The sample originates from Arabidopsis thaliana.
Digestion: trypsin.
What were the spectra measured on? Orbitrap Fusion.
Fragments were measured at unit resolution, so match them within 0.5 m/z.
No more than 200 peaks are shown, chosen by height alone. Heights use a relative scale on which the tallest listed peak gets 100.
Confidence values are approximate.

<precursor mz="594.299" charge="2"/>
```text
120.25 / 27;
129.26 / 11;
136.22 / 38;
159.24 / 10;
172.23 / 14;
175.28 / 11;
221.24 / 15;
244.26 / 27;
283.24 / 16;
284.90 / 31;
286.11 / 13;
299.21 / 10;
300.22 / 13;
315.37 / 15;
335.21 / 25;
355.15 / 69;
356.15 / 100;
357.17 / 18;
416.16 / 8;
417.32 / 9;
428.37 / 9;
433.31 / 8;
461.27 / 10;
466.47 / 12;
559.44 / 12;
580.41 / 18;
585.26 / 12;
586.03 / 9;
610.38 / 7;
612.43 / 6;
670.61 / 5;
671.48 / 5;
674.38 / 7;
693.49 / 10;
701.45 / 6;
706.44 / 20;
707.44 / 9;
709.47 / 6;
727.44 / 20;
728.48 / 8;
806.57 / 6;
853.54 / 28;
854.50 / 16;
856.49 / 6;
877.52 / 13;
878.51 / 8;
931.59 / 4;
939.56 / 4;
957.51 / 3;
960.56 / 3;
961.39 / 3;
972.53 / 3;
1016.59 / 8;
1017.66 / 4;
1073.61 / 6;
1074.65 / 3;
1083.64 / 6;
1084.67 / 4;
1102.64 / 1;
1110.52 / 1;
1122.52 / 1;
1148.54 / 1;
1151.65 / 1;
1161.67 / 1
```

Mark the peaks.
- 244.26: y2 +PK
- 315.37: y3 +A
- 428.37: y4 +L
- 559.44: y5 +M
- 706.44: y6 +F
- 853.54: y7 +F
- 1016.59: y8 +Y
- 1073.61: y9 +G
- 172.23: b2 +NG
- 335.21: b3 +Y
- 129.26: y1-H2O
- 612.43: b5-NH3
- 856.49: b7-NH3
- 585.26: parent-H2O(2+)
- 120.25: immonium F
- 136.22: immonium Y
- 707.44: y6 M+1
- 854.50: y7 M+1
- 1017.66: y8 M+1
- 1074.65: y9 M+1

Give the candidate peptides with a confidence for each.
{"NGYFFMLAPK": "confident"}

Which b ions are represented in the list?
b2 and b3.